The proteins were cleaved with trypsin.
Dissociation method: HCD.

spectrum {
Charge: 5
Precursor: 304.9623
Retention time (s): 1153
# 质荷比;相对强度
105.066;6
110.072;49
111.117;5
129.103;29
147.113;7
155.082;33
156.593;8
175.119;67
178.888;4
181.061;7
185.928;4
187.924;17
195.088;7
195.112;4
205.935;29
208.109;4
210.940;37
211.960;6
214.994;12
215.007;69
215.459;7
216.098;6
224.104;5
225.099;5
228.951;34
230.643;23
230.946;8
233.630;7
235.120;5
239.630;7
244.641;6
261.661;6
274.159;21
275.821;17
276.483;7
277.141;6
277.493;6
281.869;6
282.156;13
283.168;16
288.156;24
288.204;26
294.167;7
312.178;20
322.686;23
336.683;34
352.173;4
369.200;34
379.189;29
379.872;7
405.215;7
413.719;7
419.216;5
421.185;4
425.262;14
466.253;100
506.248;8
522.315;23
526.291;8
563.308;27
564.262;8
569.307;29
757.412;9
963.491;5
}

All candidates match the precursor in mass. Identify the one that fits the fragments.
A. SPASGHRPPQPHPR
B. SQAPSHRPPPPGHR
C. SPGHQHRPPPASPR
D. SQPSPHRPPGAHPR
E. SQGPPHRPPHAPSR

(B)
b and y ions matched in the spectrum: 1 for A, 12 for B, 1 for C, 2 for D and 2 for E.

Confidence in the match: 99%
Marked peaks:
175.119  y1
312.178  y2
156.593  y2^2+
369.200  y3
466.253  y4
233.630  y4^2+
563.308  y5
282.156  y5^2+
757.412  y7
569.307  y10^2+
379.872  y10^3+
216.098  b2
294.167  y2-H2O
352.173  y3-NH3
110.072  imm H